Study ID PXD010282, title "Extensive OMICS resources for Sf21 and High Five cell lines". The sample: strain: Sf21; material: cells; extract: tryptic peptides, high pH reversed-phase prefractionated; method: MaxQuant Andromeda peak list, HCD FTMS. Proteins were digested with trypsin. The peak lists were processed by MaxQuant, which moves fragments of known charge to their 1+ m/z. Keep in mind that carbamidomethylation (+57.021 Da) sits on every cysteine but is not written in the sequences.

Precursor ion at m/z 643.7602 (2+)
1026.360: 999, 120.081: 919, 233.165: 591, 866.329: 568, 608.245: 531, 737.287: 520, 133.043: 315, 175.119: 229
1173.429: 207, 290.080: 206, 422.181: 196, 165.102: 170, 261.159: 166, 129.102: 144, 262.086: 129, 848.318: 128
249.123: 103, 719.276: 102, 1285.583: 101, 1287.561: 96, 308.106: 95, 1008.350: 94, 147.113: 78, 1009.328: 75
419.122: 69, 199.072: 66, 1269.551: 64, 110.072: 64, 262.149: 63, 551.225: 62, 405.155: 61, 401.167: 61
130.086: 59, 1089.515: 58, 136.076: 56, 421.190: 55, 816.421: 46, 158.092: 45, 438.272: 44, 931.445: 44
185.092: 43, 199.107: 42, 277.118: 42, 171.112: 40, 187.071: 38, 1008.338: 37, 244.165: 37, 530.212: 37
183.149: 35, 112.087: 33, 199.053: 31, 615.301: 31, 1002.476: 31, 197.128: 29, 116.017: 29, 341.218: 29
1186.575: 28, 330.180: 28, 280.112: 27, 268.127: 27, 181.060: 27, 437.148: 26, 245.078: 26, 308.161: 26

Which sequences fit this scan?
IFCEEGECSR (near certain)

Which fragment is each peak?
imm(R-NH3) 112.087, imm(F) 120.081, imm(C(cam)) 133.043, y1-NH3 158.092, y1 175.119, int. EG 187.071, a2 233.165, b2 261.159, int. CE-CO 262.086, y2 262.149, int. FC-CO 280.112, int. CE 290.080, int. FC 308.106, y3-NH3 405.155, int. CEE 419.122, b3 421.190, y3 422.181, int. FCE 437.148, y4 551.225, y5 608.245, y6-H2O 719.276, y6 737.287, y7-H2O 848.318, y7 866.329, y8-H2O 1008.350, y8-NH3 1009.328, y8 1026.360, y9 1173.429

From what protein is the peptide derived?
NCK-interacting protein with SH3 domain isoform X1 (LOC118267140, A0A9R0F3D0, Spodoptera frugiperda), residues 596 to 605 (shared; other genes: 1).

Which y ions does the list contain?
y1, y2, y3, y4, y5, y6, y7, y8 and y9.

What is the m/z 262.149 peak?
mz=262.149; ion=y2; description=the last 2 residues (SR), charge 1+